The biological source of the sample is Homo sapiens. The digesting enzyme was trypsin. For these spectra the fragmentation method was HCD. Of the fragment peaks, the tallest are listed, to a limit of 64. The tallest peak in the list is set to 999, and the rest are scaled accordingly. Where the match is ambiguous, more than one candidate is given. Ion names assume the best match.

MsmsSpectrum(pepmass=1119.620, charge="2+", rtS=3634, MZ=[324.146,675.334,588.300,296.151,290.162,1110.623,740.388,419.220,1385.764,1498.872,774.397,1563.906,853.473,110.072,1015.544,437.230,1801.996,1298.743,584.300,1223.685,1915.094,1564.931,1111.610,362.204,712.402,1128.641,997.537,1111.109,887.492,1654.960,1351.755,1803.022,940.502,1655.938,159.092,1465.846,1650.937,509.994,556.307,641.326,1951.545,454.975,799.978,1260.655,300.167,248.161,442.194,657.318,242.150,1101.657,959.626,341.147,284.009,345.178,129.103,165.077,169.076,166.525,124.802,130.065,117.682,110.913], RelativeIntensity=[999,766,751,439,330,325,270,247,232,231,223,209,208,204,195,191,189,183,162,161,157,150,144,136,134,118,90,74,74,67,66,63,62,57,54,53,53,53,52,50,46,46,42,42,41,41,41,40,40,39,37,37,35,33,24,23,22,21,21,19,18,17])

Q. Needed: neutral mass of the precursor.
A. Computed: 2237.225 Da. Method: (m/z − 1.00728) × 2.

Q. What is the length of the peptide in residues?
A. The peptide is 20 residues long.

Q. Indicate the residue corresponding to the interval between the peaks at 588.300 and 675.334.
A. Gap 87.034: serine (S), residue mass 87.032.

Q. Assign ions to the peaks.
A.
248.161,y2
362.204,y3
588.300,y5
675.334,y6
774.397,y7
887.492,y8
1015.544,y9
1128.641,y10
1298.743,y12
1385.764,y13
1498.872,y14
1654.960,y16
1801.996,y17
1915.094,y18
324.146,b2
437.230,b3
584.300,b4
641.326,b5
740.388,b6
853.473,b7
940.502,b8
997.537,b9
1110.623,b10
1223.685,b11
1351.755,b12
1563.906,b14
1650.937,b15
129.103,y1-H2O
345.178,y3-NH3
657.318,y6-H2O
1111.610,y10-NH3
556.307,y10-NH3^2
419.220,b3-H2O
296.151,a2
1111.109,p-NH3^2
242.150,int IQ
341.147,int PEN
442.194,int PENT
110.072,Imm-H
159.092,Imm-W

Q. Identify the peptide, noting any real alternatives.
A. HWLFGVLSGLIQIVSPENTK
Posterior probability: 99%

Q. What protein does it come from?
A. Protein SAAL1 (SAAL1, Q96ER3), residues 34 to 53.

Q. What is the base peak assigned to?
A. The ion b2 gives the peak at m/z 324.146; it corresponds to the first 2 residues (HW), charge 1+.

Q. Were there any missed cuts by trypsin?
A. No missed cleavages.